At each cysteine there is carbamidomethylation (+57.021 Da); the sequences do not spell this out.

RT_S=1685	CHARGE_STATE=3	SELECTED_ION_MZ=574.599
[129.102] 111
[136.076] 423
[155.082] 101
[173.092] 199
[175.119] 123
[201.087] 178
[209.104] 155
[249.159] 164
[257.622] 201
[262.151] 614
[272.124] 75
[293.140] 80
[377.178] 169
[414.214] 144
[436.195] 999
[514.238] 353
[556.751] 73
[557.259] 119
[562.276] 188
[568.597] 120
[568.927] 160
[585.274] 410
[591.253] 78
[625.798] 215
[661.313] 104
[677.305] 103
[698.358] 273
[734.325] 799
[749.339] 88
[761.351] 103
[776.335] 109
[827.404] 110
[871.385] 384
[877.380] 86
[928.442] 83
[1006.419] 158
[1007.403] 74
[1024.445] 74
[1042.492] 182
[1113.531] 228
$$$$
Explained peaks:
y1 175.119
y2 262.151
y3 377.178
y4 514.238
y4(2+) 257.622
y5 585.274
y5(2+) 293.140
y6 698.358
y7 827.404
y8 928.442
y9 1042.492
y10 1113.531
y10(2+) 557.259
y11(2+) 625.798
y12(2+) 661.313
y14(2+) 761.351
b2 201.087
b3 272.124
b10 1024.445
b6-H2O 591.253
b8-H2O 776.335
b9-H2O 877.380
b10-H2O 1006.419
b10-NH3 1007.403
a2 173.092
precursor-H2O(3+) 568.597
precursor-NH3(3+) 568.927
int. AH 209.104
Top hit: EAAEAHANTELAHDSR (99%)
Monoisotopic mass: 1720.7765 Da
Intensity explained: 57%
Cleavages seen: 14 of 15
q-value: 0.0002

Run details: Sample origin: Segatella baroniae B14. Protein extraction, SDS-PAGE, in-gel tryptic digest, STAGE tips; nano-LC (C18, 110 min gradient) on Q Exactive HF-X, label-free quantification with MaxQuant. Sample conditions: strain: B14; material: cells; medium: M2-B. The protease used was trypsin. Tandem mass spectra were obtained by HCD.